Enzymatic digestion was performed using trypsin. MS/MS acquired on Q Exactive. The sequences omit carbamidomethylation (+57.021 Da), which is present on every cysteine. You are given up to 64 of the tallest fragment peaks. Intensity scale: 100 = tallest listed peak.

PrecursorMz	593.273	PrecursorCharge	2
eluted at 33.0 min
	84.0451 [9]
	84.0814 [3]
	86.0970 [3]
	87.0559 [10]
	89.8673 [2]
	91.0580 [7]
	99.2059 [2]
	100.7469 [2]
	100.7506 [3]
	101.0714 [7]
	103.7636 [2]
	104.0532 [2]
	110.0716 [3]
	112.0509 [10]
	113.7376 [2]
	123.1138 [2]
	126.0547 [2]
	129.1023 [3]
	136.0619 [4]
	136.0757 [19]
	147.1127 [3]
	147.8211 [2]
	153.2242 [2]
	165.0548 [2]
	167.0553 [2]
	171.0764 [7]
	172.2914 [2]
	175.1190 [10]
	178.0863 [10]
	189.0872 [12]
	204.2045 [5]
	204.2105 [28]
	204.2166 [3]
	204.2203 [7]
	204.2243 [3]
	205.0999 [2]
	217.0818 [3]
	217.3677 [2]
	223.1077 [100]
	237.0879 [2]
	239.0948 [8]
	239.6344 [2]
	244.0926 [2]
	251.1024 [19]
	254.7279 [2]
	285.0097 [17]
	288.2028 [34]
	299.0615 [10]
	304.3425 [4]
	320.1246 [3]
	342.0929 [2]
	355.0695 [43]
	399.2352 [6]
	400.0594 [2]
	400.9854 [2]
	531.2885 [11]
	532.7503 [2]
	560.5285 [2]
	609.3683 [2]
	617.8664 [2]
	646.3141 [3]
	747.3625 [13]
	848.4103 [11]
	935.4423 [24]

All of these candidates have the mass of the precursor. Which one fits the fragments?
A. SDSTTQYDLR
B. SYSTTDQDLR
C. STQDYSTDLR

B
The number of matched b and y ions is 2 for A, 8 for B and 3 for C.

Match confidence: 99%
Assignments:
| m/z | ion |
|---|---|
| 84.05 | imm. Q-NH3 |
| 86.10 | imm. L/I |
| 101.07 | imm. Q |
| 136.08 | imm. Y |
| 171.08 | int(ST-H2O) |
| 175.12 | y1 |
| 189.09 | int(ST) |
| 217.08 | int(TD) |
| 223.11 | a2 |
| 244.09 | int(DQ) |
| 251.10 | b2 |
| 288.20 | y2 |
| 320.12 | b3-H2O |
| 531.29 | y4 |
| 646.31 | y5 |
| 747.36 | y6 |
| 848.41 | y7 |
| 935.44 | y8 |